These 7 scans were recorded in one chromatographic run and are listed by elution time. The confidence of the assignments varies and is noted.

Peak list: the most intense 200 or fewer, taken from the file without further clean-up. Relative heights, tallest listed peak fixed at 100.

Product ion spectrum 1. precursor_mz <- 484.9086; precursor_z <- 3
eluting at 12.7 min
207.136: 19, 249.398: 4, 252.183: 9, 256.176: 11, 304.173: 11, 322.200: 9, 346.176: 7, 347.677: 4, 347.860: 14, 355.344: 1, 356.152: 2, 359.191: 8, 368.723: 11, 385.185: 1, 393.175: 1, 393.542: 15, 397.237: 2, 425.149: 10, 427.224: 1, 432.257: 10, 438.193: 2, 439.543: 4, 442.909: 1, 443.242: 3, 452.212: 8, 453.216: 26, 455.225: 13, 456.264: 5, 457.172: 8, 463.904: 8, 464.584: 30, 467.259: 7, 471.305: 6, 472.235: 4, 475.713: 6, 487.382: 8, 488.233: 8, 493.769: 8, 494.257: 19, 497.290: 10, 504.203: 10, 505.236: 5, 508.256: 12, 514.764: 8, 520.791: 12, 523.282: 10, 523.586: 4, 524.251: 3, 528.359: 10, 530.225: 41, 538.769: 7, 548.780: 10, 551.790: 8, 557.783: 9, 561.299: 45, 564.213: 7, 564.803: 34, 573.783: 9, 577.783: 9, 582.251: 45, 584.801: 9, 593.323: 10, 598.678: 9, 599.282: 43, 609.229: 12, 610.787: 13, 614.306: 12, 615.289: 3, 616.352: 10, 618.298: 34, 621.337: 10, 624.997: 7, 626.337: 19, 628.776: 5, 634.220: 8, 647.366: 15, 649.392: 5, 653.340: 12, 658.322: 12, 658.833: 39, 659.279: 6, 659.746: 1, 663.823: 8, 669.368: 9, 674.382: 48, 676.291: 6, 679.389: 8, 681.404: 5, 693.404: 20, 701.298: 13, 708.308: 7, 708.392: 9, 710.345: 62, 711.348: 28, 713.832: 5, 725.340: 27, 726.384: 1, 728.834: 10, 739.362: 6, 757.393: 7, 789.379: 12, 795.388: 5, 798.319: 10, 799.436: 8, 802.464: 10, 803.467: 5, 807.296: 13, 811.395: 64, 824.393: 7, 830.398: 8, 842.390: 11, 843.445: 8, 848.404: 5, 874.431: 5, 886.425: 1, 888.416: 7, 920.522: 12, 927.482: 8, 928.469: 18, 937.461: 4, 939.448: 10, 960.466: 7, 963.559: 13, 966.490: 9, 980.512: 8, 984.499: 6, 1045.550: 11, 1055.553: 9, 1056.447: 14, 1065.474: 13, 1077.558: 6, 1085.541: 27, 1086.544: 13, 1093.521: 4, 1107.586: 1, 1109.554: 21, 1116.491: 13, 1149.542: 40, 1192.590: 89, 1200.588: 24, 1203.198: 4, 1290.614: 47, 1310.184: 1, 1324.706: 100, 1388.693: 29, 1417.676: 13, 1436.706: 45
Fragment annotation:
ion	m/z
y3	432.257
b7-NH3²⁺	438.193
y8-NH3²⁺	514.764
y8²⁺	523.282
y4	561.299
y10-CH4SO²⁺	621.337
b5-NH3	634.220
y10²⁺	653.340
y5	674.382
y6	802.464
y6 isotope	803.467
y8	1045.550
b9	1149.542
y9	1192.590
Proposed sequence: M[Oxidation]IM[Oxidation]QDKLEKER (0.99)

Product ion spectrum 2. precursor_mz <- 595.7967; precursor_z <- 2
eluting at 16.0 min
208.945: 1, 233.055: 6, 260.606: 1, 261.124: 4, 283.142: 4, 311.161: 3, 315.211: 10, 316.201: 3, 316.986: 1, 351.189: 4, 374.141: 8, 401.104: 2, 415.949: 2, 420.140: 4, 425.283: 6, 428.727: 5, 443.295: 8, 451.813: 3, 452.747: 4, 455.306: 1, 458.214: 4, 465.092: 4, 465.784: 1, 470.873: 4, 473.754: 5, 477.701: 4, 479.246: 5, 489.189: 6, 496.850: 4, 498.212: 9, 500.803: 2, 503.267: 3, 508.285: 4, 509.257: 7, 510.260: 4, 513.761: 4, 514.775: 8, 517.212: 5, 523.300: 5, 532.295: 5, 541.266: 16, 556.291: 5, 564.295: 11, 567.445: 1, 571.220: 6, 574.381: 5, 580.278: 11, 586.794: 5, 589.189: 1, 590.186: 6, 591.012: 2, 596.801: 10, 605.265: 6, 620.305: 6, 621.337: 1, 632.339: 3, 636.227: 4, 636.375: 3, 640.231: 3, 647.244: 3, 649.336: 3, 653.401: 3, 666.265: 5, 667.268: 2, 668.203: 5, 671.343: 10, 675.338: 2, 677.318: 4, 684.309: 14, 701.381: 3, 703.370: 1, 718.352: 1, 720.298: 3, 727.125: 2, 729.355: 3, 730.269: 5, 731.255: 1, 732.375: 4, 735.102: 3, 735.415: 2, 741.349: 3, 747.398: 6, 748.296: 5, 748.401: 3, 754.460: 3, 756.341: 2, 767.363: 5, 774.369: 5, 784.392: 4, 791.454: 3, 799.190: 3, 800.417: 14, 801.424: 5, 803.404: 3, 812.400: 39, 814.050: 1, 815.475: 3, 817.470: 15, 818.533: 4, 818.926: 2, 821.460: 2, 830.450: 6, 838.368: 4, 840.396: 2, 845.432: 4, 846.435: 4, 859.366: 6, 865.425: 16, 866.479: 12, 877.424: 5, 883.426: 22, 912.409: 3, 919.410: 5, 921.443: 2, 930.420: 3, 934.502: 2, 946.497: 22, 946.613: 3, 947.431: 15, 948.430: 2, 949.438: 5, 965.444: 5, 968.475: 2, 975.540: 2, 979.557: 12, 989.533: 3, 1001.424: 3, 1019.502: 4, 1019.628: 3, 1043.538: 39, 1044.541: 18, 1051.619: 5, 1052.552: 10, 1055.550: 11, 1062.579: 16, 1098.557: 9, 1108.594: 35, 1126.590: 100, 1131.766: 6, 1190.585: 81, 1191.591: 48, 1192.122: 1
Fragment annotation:
ion	m/z
b3	374.141
y4-H2O	425.283
y4	443.295
y8²⁺	473.754
y9-NH3²⁺	513.761
b5-CH4SO	571.220
p-H2O²⁺	586.794
y6-NH3	653.401
a6	720.298
b6	748.296
b7-NH3	859.366
b8-CH4SO	883.426
y8	946.497
b8	947.431
b8 isotope	948.430
y9-CH4SO	979.557
y9	1043.538
y9 isotope	1044.541
p	1190.585
p isotope	1191.591
Proposed sequence: M[Oxidation]PEM[Oxidation]NIKAPK (0.99)

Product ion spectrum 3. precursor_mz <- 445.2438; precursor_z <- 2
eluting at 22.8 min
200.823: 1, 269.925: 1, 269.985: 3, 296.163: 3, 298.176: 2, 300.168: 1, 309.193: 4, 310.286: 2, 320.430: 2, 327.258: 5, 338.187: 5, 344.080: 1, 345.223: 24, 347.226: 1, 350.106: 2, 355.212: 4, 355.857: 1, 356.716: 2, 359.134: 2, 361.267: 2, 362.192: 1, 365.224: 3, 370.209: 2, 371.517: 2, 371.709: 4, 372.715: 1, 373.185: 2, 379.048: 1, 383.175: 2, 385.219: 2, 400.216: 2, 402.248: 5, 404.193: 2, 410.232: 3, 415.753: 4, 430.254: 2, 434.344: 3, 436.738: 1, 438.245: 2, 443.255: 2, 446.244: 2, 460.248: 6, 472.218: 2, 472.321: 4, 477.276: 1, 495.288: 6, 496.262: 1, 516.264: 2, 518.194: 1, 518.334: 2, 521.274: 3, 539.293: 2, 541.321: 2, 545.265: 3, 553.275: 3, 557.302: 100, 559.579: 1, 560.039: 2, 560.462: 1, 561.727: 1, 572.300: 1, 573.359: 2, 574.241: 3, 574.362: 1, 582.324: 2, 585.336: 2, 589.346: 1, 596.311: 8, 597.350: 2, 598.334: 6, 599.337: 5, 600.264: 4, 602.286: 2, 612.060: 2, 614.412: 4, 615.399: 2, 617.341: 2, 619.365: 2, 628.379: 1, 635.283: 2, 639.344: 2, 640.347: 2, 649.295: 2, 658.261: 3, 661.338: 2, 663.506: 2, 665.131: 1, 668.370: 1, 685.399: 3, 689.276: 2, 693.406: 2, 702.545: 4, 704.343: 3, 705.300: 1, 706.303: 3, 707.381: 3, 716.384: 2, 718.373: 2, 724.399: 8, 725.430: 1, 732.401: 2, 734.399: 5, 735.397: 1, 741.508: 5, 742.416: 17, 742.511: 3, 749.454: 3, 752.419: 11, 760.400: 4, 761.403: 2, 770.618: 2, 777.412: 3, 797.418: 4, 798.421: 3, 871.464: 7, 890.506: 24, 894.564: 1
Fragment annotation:
ion	m/z
y3	345.223
y7²⁺	371.709
p-NH3²⁺	436.738
y4	460.248
y5-H2O	539.293
b5	545.265
y5	557.302
b6	602.286
y6-NH3	668.370
y6	685.399
y7-H2O	724.399
y7	742.416
Proposed sequence: FGKPDGLR (0.99)

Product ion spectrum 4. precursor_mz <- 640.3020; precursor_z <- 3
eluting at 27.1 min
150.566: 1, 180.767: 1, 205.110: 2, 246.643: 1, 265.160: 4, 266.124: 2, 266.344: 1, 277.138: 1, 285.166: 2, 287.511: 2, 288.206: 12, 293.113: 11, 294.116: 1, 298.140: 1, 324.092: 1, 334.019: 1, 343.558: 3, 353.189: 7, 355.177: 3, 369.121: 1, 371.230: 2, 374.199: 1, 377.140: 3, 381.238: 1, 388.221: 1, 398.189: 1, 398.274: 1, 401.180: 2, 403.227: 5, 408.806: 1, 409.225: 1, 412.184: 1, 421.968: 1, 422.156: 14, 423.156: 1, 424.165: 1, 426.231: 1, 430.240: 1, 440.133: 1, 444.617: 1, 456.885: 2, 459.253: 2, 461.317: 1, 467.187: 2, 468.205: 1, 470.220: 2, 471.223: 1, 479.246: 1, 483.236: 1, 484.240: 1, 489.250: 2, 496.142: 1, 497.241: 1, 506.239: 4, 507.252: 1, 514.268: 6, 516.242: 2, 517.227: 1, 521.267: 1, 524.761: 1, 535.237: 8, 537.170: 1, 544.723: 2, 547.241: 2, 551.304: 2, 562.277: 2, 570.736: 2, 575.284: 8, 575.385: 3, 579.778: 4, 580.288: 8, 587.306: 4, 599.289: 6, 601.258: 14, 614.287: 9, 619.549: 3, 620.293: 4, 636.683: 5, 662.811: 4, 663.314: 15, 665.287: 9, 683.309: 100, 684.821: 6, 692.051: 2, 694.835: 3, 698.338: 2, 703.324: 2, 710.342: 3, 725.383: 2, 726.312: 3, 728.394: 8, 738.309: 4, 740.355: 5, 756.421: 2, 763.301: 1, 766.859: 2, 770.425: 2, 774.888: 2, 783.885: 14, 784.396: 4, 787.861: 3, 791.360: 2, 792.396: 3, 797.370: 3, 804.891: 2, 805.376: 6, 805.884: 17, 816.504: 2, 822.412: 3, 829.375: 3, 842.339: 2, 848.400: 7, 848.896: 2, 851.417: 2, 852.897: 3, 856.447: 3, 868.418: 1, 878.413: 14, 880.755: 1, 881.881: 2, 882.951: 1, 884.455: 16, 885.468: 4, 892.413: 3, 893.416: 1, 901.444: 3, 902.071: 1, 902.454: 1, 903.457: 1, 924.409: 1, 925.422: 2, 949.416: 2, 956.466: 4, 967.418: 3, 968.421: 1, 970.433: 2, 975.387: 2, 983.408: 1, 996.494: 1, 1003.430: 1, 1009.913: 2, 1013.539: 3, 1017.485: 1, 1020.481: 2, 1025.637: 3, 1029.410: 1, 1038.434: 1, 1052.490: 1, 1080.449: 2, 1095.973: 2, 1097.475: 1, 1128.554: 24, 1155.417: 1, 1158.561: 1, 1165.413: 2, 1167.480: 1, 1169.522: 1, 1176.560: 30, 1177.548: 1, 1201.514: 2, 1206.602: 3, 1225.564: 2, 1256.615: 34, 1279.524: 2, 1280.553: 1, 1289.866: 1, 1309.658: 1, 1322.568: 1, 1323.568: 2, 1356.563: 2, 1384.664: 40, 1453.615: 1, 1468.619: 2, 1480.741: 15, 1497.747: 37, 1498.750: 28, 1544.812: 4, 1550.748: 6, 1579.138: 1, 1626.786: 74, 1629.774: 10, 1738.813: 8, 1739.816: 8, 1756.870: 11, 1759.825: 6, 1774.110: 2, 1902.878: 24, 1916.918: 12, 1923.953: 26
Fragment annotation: no assignments
Proposed sequence: not identified

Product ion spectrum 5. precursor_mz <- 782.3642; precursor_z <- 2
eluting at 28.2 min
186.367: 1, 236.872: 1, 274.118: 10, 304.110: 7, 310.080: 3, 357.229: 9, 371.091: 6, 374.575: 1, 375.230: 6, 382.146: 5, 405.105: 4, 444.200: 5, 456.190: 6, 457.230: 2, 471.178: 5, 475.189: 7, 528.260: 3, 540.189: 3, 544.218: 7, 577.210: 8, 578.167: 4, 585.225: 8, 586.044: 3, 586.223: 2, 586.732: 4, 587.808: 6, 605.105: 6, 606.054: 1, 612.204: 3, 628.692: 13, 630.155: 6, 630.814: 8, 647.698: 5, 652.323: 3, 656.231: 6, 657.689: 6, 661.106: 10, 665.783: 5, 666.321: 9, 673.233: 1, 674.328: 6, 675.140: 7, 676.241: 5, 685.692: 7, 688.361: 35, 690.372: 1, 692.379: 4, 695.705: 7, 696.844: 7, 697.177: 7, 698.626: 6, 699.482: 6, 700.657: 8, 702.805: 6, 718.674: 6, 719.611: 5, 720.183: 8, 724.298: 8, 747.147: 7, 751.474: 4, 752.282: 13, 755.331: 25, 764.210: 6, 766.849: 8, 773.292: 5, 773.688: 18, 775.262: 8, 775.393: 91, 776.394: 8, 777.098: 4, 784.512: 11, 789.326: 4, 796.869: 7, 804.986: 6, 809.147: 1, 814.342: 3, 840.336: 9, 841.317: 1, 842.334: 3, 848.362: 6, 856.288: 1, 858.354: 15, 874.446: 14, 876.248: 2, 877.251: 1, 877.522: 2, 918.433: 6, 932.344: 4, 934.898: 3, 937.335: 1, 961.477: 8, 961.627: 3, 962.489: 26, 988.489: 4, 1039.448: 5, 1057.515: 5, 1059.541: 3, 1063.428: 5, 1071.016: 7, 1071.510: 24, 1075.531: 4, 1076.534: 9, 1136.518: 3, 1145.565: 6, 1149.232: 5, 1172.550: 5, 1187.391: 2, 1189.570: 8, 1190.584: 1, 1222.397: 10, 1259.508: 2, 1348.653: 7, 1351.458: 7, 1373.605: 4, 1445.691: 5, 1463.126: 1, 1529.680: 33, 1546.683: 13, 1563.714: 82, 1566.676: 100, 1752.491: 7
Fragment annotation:
ion	m/z
b3	304.110
y3-H2O	357.229
y3	375.230
b5-H2O	471.178
b6-H2O	585.225
b6-H2O isotope	586.223
y12²⁺	630.814
b7-NH3	673.233
y13²⁺	674.328
y6	688.361
y7	775.393
y7 isotope	776.394
b8	789.326
b9-H2O	858.354
y8	874.446
y9	961.477
y10-H2O	1057.515
y10	1075.531
y11-NH3	1172.550
y11	1189.570
b13-NH3	1259.508
p	1563.714
Proposed sequence: ESSANNSVSPSESLR (0.99)

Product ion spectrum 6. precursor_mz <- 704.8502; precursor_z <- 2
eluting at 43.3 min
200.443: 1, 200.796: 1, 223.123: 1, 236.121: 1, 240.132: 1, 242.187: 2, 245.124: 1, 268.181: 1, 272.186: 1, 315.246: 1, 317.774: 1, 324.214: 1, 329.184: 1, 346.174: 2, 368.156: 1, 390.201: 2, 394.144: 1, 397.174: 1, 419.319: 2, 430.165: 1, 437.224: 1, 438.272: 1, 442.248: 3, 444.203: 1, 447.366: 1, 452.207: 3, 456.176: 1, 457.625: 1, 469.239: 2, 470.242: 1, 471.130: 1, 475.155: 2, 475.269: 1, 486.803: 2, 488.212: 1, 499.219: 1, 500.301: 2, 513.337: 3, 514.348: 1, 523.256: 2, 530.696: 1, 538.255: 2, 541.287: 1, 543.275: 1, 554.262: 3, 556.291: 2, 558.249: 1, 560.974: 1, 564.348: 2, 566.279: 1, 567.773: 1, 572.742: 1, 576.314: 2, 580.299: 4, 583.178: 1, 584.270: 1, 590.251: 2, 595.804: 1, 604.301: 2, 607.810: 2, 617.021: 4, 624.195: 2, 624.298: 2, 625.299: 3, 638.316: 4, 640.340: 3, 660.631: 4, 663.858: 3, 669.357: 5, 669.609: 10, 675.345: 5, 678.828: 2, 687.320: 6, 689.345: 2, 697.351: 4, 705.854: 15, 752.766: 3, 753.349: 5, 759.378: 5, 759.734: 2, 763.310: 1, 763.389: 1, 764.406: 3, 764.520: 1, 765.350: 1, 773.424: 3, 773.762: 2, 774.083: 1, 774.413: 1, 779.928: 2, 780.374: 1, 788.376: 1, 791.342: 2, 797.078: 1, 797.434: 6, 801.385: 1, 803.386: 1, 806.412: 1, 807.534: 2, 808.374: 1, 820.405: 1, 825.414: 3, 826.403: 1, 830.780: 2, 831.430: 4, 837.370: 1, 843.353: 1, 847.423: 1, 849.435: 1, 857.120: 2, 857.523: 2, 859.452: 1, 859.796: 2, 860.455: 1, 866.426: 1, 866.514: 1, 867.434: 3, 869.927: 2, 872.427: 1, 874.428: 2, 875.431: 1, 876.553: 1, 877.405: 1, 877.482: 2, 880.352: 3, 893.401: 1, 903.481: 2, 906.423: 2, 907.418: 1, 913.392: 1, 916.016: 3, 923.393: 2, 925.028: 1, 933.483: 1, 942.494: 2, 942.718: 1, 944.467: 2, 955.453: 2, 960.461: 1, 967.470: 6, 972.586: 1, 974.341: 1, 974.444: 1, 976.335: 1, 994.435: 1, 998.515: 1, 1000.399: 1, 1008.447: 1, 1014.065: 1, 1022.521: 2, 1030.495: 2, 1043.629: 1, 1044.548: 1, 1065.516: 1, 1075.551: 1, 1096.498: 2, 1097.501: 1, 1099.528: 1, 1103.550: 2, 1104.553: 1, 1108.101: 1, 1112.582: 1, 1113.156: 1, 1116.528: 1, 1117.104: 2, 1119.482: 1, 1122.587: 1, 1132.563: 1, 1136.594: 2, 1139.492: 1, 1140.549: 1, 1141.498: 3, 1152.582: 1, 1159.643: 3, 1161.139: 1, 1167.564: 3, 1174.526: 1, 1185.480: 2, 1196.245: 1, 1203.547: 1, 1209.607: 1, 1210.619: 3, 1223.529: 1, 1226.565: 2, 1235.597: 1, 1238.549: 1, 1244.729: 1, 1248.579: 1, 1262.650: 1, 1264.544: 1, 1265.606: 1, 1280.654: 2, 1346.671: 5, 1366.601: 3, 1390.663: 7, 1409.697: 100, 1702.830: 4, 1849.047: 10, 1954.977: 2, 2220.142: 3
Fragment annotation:
ion	m/z
y5	523.256
b5	543.275
y6	624.298
y7-CH4SO	689.345
y7	753.349
y8	866.426
y9-CH4SO	903.481
y9	967.470
y10	1096.498
y10 isotope	1097.501
y11	1167.564
y12-H2O	1262.650
y12	1280.654
Proposed sequence: QLAETLETAM[Oxidation]GTK (0.90)

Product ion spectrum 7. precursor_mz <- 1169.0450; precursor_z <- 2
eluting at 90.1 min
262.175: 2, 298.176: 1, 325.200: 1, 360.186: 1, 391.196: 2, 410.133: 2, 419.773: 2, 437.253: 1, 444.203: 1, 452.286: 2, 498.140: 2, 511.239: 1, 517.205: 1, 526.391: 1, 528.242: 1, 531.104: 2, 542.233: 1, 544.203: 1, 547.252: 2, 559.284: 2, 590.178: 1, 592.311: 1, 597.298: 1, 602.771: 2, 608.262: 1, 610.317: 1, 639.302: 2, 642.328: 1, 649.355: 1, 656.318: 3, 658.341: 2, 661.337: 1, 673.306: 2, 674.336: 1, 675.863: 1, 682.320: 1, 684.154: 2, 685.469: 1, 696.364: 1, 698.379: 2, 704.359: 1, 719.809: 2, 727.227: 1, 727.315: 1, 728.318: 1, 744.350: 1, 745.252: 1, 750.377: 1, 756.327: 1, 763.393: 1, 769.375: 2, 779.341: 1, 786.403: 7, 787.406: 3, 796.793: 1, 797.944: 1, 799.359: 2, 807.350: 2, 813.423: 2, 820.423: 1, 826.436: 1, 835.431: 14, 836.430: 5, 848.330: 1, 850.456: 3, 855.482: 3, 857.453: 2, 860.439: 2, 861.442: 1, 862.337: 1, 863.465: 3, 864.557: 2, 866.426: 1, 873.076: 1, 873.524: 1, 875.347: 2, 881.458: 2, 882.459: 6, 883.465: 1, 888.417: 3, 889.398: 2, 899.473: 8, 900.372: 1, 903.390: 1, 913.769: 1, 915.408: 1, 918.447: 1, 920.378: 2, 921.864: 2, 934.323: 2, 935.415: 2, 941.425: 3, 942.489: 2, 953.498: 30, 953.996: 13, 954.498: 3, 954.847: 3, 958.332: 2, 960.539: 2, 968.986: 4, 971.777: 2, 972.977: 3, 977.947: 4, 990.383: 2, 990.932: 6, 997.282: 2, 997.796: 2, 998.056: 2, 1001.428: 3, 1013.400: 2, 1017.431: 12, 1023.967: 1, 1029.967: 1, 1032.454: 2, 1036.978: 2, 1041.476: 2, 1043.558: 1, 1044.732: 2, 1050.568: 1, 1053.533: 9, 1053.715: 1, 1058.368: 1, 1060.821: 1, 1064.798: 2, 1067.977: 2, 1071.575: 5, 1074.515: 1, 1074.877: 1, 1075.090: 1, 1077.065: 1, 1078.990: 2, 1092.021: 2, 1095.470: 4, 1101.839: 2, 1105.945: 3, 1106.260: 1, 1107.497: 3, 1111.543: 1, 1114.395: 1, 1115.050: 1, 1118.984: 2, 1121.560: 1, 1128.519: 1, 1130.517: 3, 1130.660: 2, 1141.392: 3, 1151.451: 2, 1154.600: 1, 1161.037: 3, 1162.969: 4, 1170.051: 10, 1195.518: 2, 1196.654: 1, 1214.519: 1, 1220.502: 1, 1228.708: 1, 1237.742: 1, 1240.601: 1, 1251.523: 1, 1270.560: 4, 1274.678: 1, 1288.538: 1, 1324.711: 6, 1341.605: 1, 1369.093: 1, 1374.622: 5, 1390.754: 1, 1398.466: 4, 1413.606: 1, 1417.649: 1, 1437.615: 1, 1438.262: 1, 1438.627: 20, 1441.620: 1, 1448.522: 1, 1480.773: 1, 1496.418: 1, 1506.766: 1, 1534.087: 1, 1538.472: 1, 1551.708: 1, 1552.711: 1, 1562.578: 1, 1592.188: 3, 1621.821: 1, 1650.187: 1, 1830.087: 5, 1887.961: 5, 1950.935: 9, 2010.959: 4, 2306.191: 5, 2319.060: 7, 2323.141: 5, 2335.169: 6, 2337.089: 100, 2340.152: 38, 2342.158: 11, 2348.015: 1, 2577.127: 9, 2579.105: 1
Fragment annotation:
ion	m/z
b6	673.306
y12²⁺	719.809
b7-NH3	769.375
b7	786.403
b7 isotope	787.406
b8-H2O	881.458
b8-NH3	882.459
b8-NH3 isotope	883.465
b8	899.473
y9	1107.497
y12-CH4SO	1374.622
y12	1438.627
y13	1551.708
y13 isotope	1552.711
p	2337.089
Proposed sequence: LQTTDNLLPM[Oxidation]SPEEFDEVSR (0.60)

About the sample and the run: This sample is of Homo sapiens origin. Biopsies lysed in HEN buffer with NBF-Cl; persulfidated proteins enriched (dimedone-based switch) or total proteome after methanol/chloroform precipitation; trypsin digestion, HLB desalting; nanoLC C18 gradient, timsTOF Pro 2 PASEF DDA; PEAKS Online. Sample details: material: esophageal biopsy. Proteolysis: trypsin. Instrument = timsTOF Pro 2.